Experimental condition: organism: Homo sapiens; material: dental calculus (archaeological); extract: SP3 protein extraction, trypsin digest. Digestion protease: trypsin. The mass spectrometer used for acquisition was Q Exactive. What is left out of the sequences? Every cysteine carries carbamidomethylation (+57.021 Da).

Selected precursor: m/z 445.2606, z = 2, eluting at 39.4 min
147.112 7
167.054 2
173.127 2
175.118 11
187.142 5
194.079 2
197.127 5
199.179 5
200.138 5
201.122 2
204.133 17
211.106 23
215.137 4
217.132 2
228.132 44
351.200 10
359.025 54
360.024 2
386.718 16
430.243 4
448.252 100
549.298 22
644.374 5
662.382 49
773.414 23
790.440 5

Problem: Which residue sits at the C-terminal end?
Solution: Lysine, i.e. K.

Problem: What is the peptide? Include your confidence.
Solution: VQLTPFGK
Certainty: 99%
Could also be: -

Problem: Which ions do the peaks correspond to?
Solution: y1 147.112; y2 204.133; y3 351.200; y4 448.252; y5 549.298; y6 662.382; y7 790.440; b2 228.132; y4-H2O 430.243; y6-H2O 644.374; y7-NH3 773.414; y7-H2O(2+) 386.718; b2-NH3 211.106; a2 200.138; LT-CO internal 187.142; LT-H2O internal 197.127; LT internal 215.137

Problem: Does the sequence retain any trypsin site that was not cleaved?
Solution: It has none.

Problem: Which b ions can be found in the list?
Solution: b2.

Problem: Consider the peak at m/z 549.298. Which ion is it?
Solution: The ion observed at m/z 549.298 is y5. It represents the last 5 residues (TPFGK), charge 1+.

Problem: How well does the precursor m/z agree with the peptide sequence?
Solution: Calculation gives m/z 445.2607, hence an error of -0.3 ppm.